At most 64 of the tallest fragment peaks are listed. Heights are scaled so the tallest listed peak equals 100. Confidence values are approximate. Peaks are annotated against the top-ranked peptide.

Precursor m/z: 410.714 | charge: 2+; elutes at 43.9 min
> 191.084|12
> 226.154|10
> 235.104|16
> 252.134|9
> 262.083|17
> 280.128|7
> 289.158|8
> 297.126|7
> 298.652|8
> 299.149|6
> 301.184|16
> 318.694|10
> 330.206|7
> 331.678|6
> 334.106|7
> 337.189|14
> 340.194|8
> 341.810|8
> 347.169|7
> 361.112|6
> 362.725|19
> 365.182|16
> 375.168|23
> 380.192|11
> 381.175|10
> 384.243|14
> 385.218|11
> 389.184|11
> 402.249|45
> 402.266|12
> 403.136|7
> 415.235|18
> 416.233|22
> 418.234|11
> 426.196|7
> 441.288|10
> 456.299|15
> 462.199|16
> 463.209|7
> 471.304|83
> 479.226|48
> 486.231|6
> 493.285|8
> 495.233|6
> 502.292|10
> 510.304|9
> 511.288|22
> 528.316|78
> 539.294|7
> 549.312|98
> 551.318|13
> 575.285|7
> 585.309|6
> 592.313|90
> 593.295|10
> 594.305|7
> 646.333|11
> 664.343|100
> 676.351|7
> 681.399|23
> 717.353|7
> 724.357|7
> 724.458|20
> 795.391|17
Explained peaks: [(365.18, "y3"), (479.23, "y4"), (592.31, "y5"), (462.20, "y4-NH3"), (528.32, "y5-CH4SO"), (575.29, "y5-NH3")]
Sequence: DLLNM[Oxidation]AK (confidence 95%)
Modifications: oxidation on M5 | Formula: C34H61N9O12S | Calculated mass: 819.4160 Da | Organism: Schizosaccharomyces pombe | Residues whose order the peaks leave open: D1-L2, M5-K7

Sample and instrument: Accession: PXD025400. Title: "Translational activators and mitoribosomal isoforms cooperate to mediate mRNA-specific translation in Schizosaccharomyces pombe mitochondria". Taxonomy: Schizosaccharomyces pombe 927. Conditions of this sample: material: mitochondria; extract: anti-cMyc immunoprecipitate. The protease here was trypsin. Instrument for these spectra: timsTOF Pro.